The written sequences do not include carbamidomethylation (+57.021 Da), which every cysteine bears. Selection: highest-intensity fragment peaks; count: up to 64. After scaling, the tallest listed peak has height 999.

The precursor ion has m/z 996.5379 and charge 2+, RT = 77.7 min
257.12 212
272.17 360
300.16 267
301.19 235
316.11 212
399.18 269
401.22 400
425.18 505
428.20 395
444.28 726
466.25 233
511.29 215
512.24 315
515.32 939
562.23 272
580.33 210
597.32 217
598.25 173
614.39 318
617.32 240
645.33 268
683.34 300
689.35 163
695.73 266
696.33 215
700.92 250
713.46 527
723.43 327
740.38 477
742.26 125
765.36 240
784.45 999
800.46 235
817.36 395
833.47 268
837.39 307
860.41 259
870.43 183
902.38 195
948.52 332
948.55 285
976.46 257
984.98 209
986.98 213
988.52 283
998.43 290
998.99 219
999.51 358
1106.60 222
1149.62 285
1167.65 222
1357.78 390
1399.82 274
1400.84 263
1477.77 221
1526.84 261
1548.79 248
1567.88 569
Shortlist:
#1 FYNPISDIESLVVAPISK [0.90]
Error: -0.1 ppm | Share of listed intensity explained: 33% | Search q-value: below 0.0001 | Protein match: Probable pre-mRNA-splicing factor ATP-dependent RNA helicase DEAH9 (At4g18465, F4JRJ6) | Protein positions: 366-383
Fragment assignments: b3 = 425.18, y4 = 444.28, y5 = 515.32, y6 = 614.39, b5-H2O = 617.32, y7 = 713.46, y15²⁺ = 784.45, b7 = 837.39, y13 = 1357.78, b13 = 1477.77, b14 = 1548.79, y15 = 1567.88

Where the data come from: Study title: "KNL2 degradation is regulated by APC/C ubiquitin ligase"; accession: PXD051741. This one is from Arabidopsis thaliana. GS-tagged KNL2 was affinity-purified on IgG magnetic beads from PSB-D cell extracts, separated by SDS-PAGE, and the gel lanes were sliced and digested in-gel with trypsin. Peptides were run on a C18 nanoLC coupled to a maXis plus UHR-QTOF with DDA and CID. Sample details: extract: IgG bead affinity purification, in-gel tryptic digest. Proteins were digested with trypsin. Acquisition was done on maXis.